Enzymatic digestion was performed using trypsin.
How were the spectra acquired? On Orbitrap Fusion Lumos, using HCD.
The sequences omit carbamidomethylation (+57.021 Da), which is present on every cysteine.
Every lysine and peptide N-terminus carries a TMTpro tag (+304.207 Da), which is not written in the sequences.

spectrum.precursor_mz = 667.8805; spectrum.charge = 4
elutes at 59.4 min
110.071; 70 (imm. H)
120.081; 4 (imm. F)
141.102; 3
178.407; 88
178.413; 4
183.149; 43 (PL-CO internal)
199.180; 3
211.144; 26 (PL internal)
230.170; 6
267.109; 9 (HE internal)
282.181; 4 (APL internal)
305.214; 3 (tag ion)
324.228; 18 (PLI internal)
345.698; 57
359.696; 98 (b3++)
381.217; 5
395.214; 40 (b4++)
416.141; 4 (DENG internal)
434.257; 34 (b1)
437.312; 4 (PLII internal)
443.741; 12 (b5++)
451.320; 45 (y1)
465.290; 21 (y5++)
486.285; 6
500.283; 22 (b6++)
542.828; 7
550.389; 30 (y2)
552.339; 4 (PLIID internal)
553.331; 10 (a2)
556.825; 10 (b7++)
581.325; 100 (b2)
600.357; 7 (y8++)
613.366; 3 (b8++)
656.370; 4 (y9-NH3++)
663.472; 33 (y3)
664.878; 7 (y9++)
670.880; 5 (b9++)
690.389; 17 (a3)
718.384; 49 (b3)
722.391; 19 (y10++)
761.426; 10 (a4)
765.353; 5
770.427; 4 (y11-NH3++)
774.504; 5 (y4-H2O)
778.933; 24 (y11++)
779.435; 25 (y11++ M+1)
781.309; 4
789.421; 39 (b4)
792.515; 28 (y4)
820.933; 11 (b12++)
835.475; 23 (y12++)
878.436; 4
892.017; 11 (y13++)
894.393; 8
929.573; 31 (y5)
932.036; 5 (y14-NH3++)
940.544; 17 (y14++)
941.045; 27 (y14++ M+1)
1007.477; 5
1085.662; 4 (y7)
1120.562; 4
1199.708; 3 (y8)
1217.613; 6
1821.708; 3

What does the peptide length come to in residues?
18 amino acid residues.

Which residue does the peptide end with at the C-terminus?
Lysine, i.e. K.

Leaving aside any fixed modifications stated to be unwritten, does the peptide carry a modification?
No, none.

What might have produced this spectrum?
EFHAPLIIDENGVHELVK
How sure: secure, 99%

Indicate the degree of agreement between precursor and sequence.
The calculated value is m/z 667.8793, and the resulting error is +1.8 ppm.